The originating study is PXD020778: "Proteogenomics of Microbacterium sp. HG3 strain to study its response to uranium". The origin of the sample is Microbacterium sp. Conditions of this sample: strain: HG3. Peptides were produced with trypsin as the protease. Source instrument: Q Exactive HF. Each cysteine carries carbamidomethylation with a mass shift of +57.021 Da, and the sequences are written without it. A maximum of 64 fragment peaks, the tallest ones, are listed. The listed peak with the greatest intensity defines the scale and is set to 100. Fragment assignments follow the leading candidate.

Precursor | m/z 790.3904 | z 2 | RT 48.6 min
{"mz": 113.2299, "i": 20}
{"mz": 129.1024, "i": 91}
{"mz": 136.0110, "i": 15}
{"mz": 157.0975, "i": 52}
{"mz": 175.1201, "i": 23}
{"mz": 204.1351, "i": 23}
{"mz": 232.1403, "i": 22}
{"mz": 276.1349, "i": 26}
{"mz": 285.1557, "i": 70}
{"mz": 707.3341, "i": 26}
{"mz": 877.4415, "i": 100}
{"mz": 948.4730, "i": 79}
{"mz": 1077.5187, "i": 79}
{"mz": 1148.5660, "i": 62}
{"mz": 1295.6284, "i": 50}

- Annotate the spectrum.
  175.12 = y1, 232.14 = y2, 707.33 = y7, 877.44 = y9, 948.47 = y10, 1077.52 = y11, 1295.63 = y13, 157.10 = b2, 285.16 = b3, 1148.57 = b12, 129.10 = a2, 276.13 = QF internal

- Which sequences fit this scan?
  GVQFAEAGLTSSAEGR (99%)